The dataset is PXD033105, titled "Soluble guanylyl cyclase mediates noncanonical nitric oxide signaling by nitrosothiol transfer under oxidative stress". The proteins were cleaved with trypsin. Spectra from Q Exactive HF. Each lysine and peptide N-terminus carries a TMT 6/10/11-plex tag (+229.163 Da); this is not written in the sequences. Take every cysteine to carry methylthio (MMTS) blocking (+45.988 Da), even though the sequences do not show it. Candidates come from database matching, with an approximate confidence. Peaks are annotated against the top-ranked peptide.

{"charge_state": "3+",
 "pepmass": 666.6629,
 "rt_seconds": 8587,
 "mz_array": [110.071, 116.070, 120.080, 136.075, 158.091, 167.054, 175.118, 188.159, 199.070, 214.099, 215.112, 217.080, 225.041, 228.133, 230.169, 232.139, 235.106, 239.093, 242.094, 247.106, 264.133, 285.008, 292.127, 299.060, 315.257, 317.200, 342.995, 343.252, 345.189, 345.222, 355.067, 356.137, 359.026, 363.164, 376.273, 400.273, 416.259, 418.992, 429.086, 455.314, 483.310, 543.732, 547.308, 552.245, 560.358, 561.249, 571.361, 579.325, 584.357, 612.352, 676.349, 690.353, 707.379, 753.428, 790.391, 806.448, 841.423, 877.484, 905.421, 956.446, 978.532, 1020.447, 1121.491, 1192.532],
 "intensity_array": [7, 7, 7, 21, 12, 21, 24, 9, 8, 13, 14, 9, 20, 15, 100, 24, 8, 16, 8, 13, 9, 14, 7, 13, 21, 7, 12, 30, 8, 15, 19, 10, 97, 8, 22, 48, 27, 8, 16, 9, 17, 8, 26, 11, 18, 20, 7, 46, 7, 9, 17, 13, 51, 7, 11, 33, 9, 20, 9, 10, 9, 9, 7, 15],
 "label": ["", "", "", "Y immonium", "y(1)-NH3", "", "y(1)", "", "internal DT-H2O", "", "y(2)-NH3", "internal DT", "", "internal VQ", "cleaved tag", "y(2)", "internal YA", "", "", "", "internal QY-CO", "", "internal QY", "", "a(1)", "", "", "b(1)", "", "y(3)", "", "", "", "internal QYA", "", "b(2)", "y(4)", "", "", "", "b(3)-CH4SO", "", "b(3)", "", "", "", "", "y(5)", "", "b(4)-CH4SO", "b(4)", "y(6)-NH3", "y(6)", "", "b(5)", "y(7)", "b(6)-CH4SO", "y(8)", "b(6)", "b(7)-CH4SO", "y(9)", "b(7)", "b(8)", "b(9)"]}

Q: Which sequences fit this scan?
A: LGM[Oxidation]ENDDTAVQYAIGR
How sure: 99%

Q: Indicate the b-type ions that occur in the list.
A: b1, b2, b3, b4, b5, b6, b7, b8 and b9.

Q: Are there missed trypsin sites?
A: None present.